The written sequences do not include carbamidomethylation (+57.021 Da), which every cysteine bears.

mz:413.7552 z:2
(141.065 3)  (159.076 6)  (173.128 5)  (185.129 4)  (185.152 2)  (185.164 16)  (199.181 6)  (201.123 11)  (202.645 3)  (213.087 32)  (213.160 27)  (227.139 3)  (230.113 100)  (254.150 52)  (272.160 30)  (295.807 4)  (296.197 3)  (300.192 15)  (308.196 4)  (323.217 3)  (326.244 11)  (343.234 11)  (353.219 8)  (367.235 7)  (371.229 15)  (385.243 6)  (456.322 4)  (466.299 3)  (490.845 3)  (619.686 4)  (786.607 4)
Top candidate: ASLVLIPN, 95%
PTMs: none
Error: -0.2 ppm
Share of listed intensity explained: 85%
Bonds covered: 4 of 7
Organism: Madurella mycetomatis
Measured neutral mass: 825.496 Da
Specificity: one end was not made by the enzyme
Order taken from the database: A1-S2, P7-N8
Peak annotations:
230.113	y2
159.076	b2
272.160	b3
371.229	b4
213.087	y2-NH3
141.065	b2-H2O
254.150	b3-H2O
353.219	b4-H2O
466.299	b5-H2O
343.234	a4
173.128	SL-CO internal
185.164	LV-CO internal
201.123	SL internal
213.160	LV internal
300.192	SLV internal
326.244	LVL internal

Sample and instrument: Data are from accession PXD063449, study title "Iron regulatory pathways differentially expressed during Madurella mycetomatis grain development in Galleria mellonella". Species: Madurella mycetomatis. Experimental condition: strain: MM55; material: mycelia; treatment: iron limitation; time: 7 days; medium: iron-deplete yeast nitrogen base with glucose and glutamine, pH 6.5; extract: SDS lysate, FASP tryptic digest. Protease: trypsin. The mass spectrometer used was Q Exactive, with HCD as the fragmentation method.